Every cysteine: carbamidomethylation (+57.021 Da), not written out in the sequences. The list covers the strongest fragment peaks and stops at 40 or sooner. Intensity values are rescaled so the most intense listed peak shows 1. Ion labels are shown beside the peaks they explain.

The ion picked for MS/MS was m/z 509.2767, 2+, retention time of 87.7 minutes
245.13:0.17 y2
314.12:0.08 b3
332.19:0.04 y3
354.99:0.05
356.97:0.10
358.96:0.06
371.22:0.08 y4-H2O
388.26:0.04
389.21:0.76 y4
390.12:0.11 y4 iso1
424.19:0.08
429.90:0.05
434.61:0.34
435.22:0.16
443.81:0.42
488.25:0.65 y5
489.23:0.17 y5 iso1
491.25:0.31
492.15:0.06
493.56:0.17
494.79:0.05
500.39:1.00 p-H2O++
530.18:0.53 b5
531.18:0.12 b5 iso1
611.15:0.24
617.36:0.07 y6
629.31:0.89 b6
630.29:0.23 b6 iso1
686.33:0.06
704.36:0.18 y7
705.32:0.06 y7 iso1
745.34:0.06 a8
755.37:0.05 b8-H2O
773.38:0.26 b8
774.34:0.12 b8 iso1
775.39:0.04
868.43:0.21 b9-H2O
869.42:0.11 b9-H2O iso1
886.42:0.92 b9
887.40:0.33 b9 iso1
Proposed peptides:
1. ELASEVGSLL [firm, 99%]
Error: -0.1 ppm
Explained intensity: 76%
Backbone bonds with an ion: 7 of 9
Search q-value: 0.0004
Protein match: Uracil phosphoribosyltransferase (upp, P0A8F2)
Position in protein: 30-39
Stretches of unproven order: E1-A3

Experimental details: The sample originates from Escherichia coli. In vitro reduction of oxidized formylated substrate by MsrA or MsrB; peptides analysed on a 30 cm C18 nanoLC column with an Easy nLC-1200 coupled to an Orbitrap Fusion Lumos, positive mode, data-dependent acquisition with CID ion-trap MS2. Sample details: method: C18 nanoLC, Orbitrap Fusion Lumos, positive mode, DDA CID. The digesting enzyme was trypsin. Fragmentation mode: CID. Fragments were measured at unit resolution, so match them within 0.5 m/z.